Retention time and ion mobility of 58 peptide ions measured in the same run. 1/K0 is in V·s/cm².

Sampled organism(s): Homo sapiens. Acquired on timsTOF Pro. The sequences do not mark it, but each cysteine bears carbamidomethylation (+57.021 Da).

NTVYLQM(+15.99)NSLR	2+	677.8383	39.3	0.974
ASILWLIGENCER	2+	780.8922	82.3	1.047
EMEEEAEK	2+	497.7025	10.8	0.831
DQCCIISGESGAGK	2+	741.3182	33.2	0.970
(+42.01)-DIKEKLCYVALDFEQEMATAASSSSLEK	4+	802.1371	85.0	1.027
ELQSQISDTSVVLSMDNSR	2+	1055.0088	65.8	1.189
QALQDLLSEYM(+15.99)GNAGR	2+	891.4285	71.9	1.092
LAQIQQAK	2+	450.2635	18.8	0.798
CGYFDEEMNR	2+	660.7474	42.4	0.942
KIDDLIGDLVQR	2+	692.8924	69.2	1.010
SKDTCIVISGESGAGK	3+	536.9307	28.7	0.793
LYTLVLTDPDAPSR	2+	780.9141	66.6	1.055
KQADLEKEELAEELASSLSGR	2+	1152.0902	65.2	1.262
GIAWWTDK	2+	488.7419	57.9	0.814
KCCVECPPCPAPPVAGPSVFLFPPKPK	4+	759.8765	69.6	1.028
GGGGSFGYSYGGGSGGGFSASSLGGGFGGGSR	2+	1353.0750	68.1	1.321
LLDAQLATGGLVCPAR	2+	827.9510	66.8	1.113
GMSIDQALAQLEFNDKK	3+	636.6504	76.3	0.892
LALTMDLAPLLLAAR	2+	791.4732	104.8	1.042
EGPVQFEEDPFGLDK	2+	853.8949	74.3	1.078
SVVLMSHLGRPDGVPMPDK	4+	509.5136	55.0	0.855
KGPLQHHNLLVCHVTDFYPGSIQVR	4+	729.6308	57.4	0.975
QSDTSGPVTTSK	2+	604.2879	14.3	0.890
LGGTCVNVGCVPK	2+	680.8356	42.1	0.995
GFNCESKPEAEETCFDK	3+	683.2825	35.6	0.863
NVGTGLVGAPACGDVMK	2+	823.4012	52.3	1.047
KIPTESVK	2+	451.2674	15.3	0.805
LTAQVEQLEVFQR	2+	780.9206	64.6	1.050
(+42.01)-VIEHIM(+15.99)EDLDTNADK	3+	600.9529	30.8	0.839
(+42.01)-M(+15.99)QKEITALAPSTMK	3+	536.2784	41.6	0.847
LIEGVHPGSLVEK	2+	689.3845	43.0	1.011
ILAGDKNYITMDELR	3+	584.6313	57.1	0.839
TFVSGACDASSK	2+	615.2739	25.4	0.879
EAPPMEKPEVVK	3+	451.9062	31.2	0.849
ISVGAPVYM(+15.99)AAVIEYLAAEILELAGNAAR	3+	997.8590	111.7	1.078
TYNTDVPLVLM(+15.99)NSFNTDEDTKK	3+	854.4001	66.6	0.960
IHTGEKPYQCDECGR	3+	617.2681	17.8	0.831
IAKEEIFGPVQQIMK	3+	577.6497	66.3	0.794
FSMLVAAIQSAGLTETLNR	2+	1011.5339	96.3	1.195
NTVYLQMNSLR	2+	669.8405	53.1	0.968
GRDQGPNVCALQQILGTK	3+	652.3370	65.6	0.837
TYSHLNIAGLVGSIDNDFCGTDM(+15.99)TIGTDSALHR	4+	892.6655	86.7	0.972
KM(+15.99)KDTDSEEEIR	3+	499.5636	3.9	0.825
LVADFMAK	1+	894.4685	47.6	1.197
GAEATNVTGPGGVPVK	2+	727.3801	37.5	0.975
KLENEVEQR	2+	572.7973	16.1	0.887
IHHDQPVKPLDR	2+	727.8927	16.3	0.977
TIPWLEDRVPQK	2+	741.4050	55.0	1.030
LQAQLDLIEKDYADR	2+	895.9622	59.1	1.122
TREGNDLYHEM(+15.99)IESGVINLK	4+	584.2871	52.7	0.867
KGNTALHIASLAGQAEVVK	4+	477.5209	47.2	0.781
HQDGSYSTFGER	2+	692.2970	23.3	0.946
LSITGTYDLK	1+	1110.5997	52.6	1.312
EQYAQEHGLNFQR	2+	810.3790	35.0	1.042
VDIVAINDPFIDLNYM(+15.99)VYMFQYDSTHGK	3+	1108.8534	104.6	1.103
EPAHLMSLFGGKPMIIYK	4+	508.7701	72.0	0.881
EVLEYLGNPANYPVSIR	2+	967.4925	79.1	1.147
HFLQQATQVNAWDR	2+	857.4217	49.5	1.092